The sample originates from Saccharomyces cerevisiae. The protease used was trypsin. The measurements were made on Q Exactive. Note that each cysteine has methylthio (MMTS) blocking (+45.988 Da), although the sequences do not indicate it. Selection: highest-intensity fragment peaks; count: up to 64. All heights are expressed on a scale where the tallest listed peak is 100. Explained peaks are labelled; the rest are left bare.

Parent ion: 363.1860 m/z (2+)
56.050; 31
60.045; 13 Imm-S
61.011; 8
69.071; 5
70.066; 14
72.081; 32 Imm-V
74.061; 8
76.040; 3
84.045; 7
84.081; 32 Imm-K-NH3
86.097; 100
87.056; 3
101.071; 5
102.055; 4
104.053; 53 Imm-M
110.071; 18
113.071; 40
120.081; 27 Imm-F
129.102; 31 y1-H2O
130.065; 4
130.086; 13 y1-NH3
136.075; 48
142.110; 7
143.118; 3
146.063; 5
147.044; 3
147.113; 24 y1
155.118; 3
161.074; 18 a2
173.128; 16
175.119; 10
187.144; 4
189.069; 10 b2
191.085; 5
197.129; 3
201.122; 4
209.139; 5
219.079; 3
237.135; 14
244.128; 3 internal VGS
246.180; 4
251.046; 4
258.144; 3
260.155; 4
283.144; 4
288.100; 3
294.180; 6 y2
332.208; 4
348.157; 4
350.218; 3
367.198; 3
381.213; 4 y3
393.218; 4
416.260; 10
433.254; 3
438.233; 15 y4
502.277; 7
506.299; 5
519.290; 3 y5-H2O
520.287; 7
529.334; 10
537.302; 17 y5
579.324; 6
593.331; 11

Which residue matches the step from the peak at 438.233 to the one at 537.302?
The gap is 99.069, which matches valine (V), residue mass 99.068.

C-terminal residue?
Lysine, i.e. K.

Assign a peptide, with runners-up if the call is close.
GMVGSFK
Posterior probability: 99%
Competing matches: n/a

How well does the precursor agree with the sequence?
The calculated value is m/z 363.1862, and the resulting error is -0.5 ppm.